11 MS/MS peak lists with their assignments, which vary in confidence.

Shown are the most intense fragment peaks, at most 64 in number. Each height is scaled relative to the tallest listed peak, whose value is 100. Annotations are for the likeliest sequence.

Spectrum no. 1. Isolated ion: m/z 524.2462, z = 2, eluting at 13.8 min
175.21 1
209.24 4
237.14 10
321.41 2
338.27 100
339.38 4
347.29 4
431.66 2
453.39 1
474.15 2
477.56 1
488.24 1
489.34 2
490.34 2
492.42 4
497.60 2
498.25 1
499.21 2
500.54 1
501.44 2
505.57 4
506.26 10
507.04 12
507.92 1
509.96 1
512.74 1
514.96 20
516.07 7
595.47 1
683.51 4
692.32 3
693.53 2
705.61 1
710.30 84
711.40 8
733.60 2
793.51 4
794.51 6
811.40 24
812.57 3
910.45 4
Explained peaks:
338.27  y2
811.40  y6
910.45  y7
237.14  b2
710.30  b6
793.51  y6-H2O
347.29  b3-H2O
692.32  b6-H2O
209.24  a2
514.96  parent-H2O(2+)
711.40  b6 M+1
812.57  y6 M+1
First choice: HVQTEDYR
ID confidence: confident, 99%

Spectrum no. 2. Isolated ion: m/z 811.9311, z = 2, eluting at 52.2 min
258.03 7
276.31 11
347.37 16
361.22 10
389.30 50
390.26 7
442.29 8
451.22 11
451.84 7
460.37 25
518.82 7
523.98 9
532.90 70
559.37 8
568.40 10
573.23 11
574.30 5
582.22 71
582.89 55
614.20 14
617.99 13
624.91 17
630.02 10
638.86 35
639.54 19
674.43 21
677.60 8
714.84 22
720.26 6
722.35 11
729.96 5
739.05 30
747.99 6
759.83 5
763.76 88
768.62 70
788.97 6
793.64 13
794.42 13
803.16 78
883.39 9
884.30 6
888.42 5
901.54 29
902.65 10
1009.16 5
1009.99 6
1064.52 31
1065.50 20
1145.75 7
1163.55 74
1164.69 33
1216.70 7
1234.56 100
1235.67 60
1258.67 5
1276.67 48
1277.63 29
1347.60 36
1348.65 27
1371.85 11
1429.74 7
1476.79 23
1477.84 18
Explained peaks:
276.31  y2
347.37  y3
460.37  y4
559.37  y5
722.35  y6
1234.56  y11
617.99  y11(2+)
1371.85  y12
714.84  y13(2+)
763.76  y14(2+)
389.30  b4
614.20  b6
901.54  b9
451.22  b9(2+)
1064.52  b10
532.90  b10(2+)
1163.55  b11
582.22  b11(2+)
1276.67  b12
638.86  b12(2+)
1347.60  b13
674.43  b13(2+)
1476.79  b14
739.05  b14(2+)
258.03  y2-H2O
1216.70  y11-H2O
677.60  y12-H2O(2+)
883.39  b9-H2O
1145.75  b11-H2O
1258.67  b12-H2O
361.22  a4
803.16  parent-H2O(2+)
390.26  b4 M+1
902.65  b9 M+1
1065.50  b10 M+1
1164.69  b11 M+1
1235.67  y11 M+1
1277.63  b12 M+1
1348.65  b13 M+1
1477.84  b14 M+1
First choice: PPGHPQSTVYVLAEK
ID confidence: confident, 99%

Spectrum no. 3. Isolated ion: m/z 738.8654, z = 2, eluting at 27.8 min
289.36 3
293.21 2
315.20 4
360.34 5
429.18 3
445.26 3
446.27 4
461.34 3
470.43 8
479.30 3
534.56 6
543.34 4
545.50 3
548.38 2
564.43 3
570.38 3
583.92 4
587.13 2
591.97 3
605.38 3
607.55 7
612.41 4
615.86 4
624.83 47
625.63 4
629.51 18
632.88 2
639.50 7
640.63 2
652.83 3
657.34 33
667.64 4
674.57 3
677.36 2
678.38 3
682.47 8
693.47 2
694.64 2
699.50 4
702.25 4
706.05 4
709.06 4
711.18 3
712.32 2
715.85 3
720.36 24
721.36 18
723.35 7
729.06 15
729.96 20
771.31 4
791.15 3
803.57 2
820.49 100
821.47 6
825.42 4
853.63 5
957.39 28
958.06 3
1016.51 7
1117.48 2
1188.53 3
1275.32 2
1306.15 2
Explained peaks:
289.36  y3
360.34  y4
461.34  y5
723.35  y7
820.49  y8
957.39  y9
624.83  y11(2+)
657.34  b5
853.63  b7
1016.51  b8
1117.48  b9
1188.53  b10
629.51  a5
729.96  parent-H2O(2+)
821.47  y8 M+1
First choice: LDYQHPVYTAGGR
ID confidence: confident, 99%

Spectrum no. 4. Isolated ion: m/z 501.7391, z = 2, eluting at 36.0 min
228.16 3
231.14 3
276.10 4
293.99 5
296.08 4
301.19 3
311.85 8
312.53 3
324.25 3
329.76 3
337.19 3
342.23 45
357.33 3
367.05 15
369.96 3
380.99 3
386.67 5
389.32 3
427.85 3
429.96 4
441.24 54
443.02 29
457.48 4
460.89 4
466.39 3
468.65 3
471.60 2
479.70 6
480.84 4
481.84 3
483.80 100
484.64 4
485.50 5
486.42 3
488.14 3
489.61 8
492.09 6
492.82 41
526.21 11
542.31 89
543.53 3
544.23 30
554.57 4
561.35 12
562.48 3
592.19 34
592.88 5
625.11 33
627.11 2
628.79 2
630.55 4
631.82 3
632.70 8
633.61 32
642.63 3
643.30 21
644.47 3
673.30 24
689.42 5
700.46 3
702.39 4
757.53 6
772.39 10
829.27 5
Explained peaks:
342.23  y2
441.24  y3
542.31  y4
673.30  y5
772.39  y6
231.14  b2
544.23  b5-H2O
643.30  b6-H2O
492.82  parent-H2O(2+)
644.47  b6-H2O M+1
First choice: ETVMTVWH
ID confidence: confident, 98%

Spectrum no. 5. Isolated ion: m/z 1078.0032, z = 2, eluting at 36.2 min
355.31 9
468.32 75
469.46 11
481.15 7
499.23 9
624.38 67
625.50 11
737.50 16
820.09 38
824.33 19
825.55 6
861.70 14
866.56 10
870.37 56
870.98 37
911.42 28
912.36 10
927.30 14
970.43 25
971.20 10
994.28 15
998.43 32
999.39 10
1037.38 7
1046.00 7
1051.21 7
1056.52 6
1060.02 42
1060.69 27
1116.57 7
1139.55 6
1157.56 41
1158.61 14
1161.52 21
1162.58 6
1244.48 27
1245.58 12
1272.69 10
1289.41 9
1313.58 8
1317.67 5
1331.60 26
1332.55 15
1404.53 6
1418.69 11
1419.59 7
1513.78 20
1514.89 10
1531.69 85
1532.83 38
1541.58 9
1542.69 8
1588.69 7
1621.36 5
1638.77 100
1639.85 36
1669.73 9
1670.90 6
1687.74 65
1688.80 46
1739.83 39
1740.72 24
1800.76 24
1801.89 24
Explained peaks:
355.31  y3
468.32  y4
624.38  y6
737.50  y7
824.33  y8
911.42  y9
998.43  y10
1161.52  y11
1404.53  y13
1541.58  y14
1638.77  y15
820.09  y15(2+)
1739.83  y16
870.37  y16(2+)
970.43  y18(2+)
866.56  b9
1157.56  b11
1244.48  b12
1331.60  b13
1418.69  b14
1531.69  b15
1588.69  b16
1687.74  b17
1800.76  b18
499.23  b6-H2O
1139.55  b11-H2O
1313.58  b13-H2O
1513.78  b15-H2O
1669.73  b17-H2O
469.46  y4 M+1
625.50  y6 M+1
912.36  y9 M+1
999.39  y10 M+1
1158.61  b11 M+1
1162.58  y11 M+1
1245.58  b12 M+1
1332.55  b13 M+1
1419.59  b14 M+1
1514.89  b15-H2O M+1
1532.83  b15 M+1
1542.69  y14 M+1
1639.85  y15 M+1
1688.80  b17 M+1
1740.72  y16 M+1
1801.89  b18 M+1
First choice: GSASITPHDQYSSSIGVLGC[Trioxidation]K
ID confidence: probable, 85%
Lower-ranked matches: anything else - unlikely, 15%

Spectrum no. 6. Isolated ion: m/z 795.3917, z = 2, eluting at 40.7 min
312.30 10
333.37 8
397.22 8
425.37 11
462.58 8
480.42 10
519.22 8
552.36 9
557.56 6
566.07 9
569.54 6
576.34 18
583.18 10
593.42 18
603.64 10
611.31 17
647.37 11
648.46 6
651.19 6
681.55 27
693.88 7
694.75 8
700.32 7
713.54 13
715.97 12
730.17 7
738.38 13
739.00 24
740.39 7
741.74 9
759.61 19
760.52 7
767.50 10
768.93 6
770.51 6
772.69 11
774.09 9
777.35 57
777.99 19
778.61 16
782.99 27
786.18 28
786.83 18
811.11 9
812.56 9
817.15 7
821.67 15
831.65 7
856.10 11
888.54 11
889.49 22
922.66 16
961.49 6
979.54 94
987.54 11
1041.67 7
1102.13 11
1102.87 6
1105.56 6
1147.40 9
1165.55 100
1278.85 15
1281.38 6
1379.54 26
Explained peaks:
333.37  y3
576.34  y5
647.37  y6
821.67  y7
922.66  y8
979.54  y9
1165.55  y10
1278.85  y11
1379.54  y12
739.00  y13(2+)
312.30  b3
425.37  b4
611.31  b5
961.49  y9-H2O
593.42  b5-H2O
397.22  a4
648.46  y6 M+1
First choice: LPTIWGTC[Propionamide]ANEGTR
ID confidence: probable, 90%

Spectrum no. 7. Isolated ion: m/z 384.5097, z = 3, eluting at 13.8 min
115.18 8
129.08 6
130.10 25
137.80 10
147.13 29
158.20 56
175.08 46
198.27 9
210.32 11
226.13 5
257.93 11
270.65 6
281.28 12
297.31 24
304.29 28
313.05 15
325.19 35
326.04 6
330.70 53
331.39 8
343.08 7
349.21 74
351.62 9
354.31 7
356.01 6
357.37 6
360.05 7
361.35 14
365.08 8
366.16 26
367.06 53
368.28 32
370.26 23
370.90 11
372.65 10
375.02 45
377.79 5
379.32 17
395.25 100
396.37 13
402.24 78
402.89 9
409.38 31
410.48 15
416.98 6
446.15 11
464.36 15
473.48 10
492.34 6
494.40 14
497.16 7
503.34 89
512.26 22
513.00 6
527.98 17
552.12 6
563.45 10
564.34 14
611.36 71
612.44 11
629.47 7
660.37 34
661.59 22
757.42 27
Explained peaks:
147.13  y1
349.21  y3
175.08  y3(2+)
464.36  y4
563.45  y5
660.37  y6
330.70  y6(2+)
757.42  y7
379.32  y7(2+)
527.98  y9(2+)
395.25  b3
198.27  b3(2+)
492.34  b4
402.24  b7(2+)
503.34  b9(2+)
129.08  y1-H2O
130.10  y1-NH3
494.40  b9-H2O(2+)
367.06  a3
446.15  b8(2+) or y4-H2O
396.37  b3 M+1
First choice: PC[Carbamidomethyl]HPPVDSDK
ID confidence: confident, 99%

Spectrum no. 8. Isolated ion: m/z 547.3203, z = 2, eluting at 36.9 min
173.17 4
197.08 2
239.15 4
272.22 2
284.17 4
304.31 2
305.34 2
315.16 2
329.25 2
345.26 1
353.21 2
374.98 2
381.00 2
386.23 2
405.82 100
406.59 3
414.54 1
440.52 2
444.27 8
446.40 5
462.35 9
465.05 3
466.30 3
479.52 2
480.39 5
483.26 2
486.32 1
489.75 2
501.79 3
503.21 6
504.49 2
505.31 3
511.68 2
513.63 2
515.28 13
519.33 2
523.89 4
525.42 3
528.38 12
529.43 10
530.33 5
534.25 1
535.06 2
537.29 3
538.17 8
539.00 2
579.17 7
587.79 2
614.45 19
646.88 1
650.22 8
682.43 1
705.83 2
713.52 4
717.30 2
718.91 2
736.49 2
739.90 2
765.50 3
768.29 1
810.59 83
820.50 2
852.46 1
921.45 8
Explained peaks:
173.17  y2
444.27  y4
515.28  y5
614.45  y6
713.52  y7
810.59  y8
405.82  y8(2+)
284.17  b3
480.39  b5
765.50  b8
921.45  b9
462.35  b5-H2O or y9(2+)
538.17  parent-H2O(2+)
First choice: LGIPVVADRPG
ID confidence: confident, 99%

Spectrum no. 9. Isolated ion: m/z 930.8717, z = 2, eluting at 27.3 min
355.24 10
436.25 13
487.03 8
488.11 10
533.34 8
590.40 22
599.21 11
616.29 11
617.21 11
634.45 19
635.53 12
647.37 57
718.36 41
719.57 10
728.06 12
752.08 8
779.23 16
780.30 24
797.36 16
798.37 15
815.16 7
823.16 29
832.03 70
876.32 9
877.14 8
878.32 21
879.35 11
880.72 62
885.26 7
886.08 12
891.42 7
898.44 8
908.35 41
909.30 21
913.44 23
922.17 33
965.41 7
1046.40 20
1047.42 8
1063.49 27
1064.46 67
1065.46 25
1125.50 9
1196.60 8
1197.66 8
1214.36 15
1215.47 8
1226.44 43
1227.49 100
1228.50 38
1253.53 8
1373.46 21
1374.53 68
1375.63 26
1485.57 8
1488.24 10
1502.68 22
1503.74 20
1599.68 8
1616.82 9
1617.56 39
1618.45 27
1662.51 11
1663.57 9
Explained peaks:
533.34  y4
590.40  y5
647.37  y6
718.36  y7
878.32  y8
1064.46  y10
1227.49  y11
1374.53  y12
1502.68  y13
752.08  y13(2+)
832.03  y14(2+)
880.72  y15(2+)
634.45  b5
797.36  b6
1214.36  b10
1617.56  b14
355.24  y3-H2O
1046.40  y10-H2O
1485.57  y13-NH3
616.29  b5-H2O
779.23  b6-H2O
780.30  b6-NH3
908.35  b7-H2O
965.41  b8-H2O
1125.50  b9-H2O
1196.60  b10-H2O
1197.66  b10-NH3
1253.53  b11-H2O
1599.68  b14-H2O
898.44  a7
922.17  parent-H2O(2+)
879.35  y8 M+1
1065.46  y10 M+1
1215.47  b10 M+1
1228.50  y11 M+1
1375.63  y12 M+1
1503.74  y13 M+1
1618.45  b14 M+1
First choice: TPC[Carbamidomethyl]QFYQ[Deamidated]GC[Carbamidomethyl]AGGC[Carbamidomethyl]EPK
ID confidence: confident, 98%

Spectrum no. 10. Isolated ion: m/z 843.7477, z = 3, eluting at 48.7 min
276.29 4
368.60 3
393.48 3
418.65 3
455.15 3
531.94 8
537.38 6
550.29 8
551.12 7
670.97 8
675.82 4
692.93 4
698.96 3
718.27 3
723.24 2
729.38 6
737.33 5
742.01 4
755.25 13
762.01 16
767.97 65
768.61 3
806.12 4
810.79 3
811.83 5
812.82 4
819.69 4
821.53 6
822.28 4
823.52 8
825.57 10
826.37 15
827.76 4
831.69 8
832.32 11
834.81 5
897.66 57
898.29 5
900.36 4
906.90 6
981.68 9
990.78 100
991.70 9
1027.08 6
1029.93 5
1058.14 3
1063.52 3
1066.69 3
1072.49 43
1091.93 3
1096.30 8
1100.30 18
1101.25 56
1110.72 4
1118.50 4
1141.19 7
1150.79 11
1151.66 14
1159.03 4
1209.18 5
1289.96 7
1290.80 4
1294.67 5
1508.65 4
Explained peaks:
1096.30  y9
670.97  y12(2+)
755.25  y14(2+)
811.83  y15(2+)
897.66  y17(2+)
990.78  y18(2+)
1072.49  y19(2+)
1150.79  y21(2+)
767.97  y21(3+)
826.37  y7-H2O
550.29  b5 or b10-H2O(2+)
762.01  y21-NH3(3+) or y21-H2O(3+)
832.32  b7-H2O or y16-NH3(2+)
981.68  y18-H2O(2+) or y18-NH3(2+)
1100.30  y20(2+) or b10-NH3
First choice: DLTGYWNGLPAGSTHN[Deamidated]IVINEEK
ID confidence: unlikely, 35%
Lower-ranked matches: DLTGYWN[Deamidated]GLPAGSTHNIVINEEK - unlikely, 25%; DLTGYWNGLPAGSTHNIVIN[Deamidated]EEK - unlikely, 15%; anything else - unlikely, 25%
Too few site-determining ions to place the modification firmly.

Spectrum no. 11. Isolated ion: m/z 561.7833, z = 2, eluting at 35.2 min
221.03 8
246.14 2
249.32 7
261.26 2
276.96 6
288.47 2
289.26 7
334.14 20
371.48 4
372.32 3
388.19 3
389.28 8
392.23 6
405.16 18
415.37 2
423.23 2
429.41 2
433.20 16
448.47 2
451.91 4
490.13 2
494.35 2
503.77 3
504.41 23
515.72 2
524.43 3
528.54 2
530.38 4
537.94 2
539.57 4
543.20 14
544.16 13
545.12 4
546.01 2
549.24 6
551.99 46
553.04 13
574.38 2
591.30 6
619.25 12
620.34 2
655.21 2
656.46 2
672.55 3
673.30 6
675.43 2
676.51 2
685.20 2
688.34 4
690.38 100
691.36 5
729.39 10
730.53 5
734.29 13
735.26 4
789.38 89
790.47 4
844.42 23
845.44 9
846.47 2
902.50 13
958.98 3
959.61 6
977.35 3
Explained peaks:
261.26  y2
389.28  y3
504.41  y4
690.38  y5
789.38  y6
902.50  y7
221.03  b2
334.14  b3
433.20  b4
619.25  b5
734.29  b6
673.30  y5-NH3
415.37  b4-H2O
844.42  b7-H2O
405.16  a4
620.34  b5 M+1
691.36  y5 M+1
735.26  b6 M+1
790.47  y6 M+1
First choice: YGIVWN[Deamidated]QNK
ID confidence: confident, 98%

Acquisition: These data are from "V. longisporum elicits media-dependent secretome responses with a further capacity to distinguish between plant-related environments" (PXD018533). organism=Verticillium longisporum. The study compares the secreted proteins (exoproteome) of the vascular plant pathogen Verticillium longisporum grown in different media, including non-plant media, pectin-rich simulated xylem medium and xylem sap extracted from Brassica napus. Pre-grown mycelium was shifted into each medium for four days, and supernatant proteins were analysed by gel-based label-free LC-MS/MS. Digestion was done with trypsin. Data were collected with CID fragmentation on LTQ Orbitrap Velos. Fragment tolerance: 0.5 m/z.